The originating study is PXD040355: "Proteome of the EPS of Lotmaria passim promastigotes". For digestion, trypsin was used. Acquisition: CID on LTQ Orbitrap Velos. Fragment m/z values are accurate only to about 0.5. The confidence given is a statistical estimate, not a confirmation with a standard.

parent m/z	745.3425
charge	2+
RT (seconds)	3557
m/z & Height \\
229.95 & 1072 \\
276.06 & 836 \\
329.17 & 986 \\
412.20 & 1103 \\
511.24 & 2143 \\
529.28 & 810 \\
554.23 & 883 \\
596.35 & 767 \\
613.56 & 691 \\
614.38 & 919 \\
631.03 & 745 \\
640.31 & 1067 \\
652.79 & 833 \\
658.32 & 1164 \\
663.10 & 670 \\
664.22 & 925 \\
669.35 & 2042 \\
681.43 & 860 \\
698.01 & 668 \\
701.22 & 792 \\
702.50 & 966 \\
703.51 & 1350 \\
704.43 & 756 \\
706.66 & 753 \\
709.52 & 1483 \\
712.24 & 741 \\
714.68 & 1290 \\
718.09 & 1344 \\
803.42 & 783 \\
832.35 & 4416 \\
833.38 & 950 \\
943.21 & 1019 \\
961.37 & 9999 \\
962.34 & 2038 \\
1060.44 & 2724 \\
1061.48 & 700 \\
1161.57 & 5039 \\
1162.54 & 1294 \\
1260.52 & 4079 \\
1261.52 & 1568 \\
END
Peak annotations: {"276.06": "y2", "554.23": "y4", "669.35": "y5", "832.35": "y6", "961.37": "y7", "1060.44": "y8", "1161.57": "y9", "1260.52": "y10", "631.03": "y10^2", "229.95": "b2", "329.17": "b3", "529.28": "b5", "658.32": "b6", "412.20": "b4-H2O", "511.24": "b5-H2O", "640.31": "b6-H2O", "803.42": "b7-H2O", "833.38": "y6 iso1", "962.34": "y7 iso1", "1061.48": "y8 iso1", "1162.54": "y9 iso1", "1261.52": "y10 iso1"}
Potential peptides:
* TQVTVEYDYDTR	confident
PTMs: none
Molecular formula: C64H96N16O25
Calculated monoisotopic mass: 1488.6733 Da
Intensity explained: 73%
Cleavages seen: 8 of 11
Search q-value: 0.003
Neutral mass: 1488.670 Da
Order taken from the database: T1-Q2, Y9-D10, T11-R12